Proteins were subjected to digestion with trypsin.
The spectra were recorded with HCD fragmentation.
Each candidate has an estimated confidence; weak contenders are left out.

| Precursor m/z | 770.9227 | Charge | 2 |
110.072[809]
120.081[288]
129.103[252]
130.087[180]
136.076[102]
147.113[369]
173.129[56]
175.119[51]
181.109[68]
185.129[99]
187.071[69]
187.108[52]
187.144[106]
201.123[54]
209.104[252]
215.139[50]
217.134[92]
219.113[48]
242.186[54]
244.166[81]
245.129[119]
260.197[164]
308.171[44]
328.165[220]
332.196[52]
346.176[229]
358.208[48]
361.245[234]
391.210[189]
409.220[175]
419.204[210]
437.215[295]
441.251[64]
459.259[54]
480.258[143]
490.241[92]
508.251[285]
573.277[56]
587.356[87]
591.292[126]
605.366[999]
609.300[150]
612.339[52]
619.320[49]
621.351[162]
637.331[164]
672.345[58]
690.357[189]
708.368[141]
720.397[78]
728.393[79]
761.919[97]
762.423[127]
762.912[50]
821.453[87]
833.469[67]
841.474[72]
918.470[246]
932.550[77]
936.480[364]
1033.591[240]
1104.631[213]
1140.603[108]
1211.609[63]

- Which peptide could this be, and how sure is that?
  EGIHATVIDPFTIK
Conf.: 99%
Close rivals: none

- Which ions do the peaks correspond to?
  605.37 [y(5)] | 110.07 [H immonium] | 147.11 [y(1)] | 936.48 [b(9)] | 437.22 [b(4)] | 120.08 [F immonium] | 508.25 [b(5)] | 129.10 [y(1)-H2O] | 209.10 [int HA] | 918.47 [b(9)-H2O] | 1033.59 [y(9)] | 361.25 [y(3)] | 346.18 [int PFT] | 328.17 [int PFT-H2O] | 1104.63 [y(10)] | 419.20 [b(4)-H2O] | 690.36 [b(7)-H2O] | 130.09 [y(1)-NH3] | 409.22 [a(4)] | 260.20 [y(2)] | 621.35 [y(11) 2+] | 609.30 [b(6)] | 480.26 [a(5)] | 708.37 [b(7)] | 762.42 [prec-H2O 2+ isotope] | 591.29 [b(6)-H2O] | 245.13 [int PF] | 187.14 [int TI-CO] | 761.92 [prec-H2O 2+] | 217.13 [int PF-CO] | 490.24 [b(5)-H2O] | 821.45 [b(8)] | 587.36 [y(5)-H2O] | 720.40 [y(6)] | 932.55 [y(8)] | 187.07 [b(2)] | 181.11 [int HA-CO] | 173.13 [int TV-CO] | 242.19 [y(2)-H2O] | 459.26 [int PFTI] | 201.12 [int TV] | 612.34 [y(11)-H2O 2+] | 215.14 [int TI] | 308.17 [int GIH]